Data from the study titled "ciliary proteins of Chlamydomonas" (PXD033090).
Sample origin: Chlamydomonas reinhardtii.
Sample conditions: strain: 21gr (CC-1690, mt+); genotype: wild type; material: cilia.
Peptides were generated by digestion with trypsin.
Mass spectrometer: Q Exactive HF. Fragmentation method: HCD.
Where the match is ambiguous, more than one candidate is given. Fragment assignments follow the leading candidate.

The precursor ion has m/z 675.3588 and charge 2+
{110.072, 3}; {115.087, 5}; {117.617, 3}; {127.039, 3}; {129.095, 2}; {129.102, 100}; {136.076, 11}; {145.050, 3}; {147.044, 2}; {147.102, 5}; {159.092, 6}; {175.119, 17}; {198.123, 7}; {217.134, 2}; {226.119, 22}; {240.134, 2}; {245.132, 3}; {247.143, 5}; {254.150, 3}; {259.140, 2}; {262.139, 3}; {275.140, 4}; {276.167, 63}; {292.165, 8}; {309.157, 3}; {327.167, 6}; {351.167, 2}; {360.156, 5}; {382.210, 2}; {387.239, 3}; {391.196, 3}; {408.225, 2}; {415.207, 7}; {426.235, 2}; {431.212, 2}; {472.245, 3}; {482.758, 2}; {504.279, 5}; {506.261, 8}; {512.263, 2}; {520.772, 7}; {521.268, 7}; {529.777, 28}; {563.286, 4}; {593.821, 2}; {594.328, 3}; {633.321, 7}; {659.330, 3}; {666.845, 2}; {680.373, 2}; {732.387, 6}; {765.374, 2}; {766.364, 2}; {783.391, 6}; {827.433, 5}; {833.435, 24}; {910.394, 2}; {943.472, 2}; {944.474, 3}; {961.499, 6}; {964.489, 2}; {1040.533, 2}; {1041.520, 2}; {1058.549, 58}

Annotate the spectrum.
175.119 [y(1) +R] | 276.167 [y(2) +T] | 391.196 [y(3) +D] | 504.279 [y(4) +L] | 633.321 [y(5) +E] | 732.387 [y(6) +V] | 833.435 [y(7) +T] | 961.499 [y(8) +Q] | 1058.549 [y(9) +P] | 529.777 [y(9)++] | 593.821 [y(10)++ +K] | 292.165 [b(2) +YK] | 259.140 [y(2)-NH3] | 944.474 [y(8)-NH3] | 472.245 [y(8)-H2O++] | 1040.533 [y(9)-H2O] | 1041.520 [y(9)-NH3] | 520.772 [y(9)-H2O++] | 521.268 [y(9)-NH3++] | 275.140 [b(2)-NH3] | 415.207 [b(7)-NH3++] | 666.845 [parent-NH3++] | 198.123 [internal PQ-CO] | 226.119 [internal PQ] | 309.157 [internal PQT-H2O] | 327.167 [internal PQT] | 426.235 [internal PQTV] | 136.076 [Imm-Y] | 594.328 [y(10)++ iso1]

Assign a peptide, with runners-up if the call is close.
YKPQTVELDTR
Estimated probability: 0.99

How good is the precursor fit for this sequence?
A theoretical m/z of 675.3566 puts the error at +3.2 ppm.

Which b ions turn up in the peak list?
b2.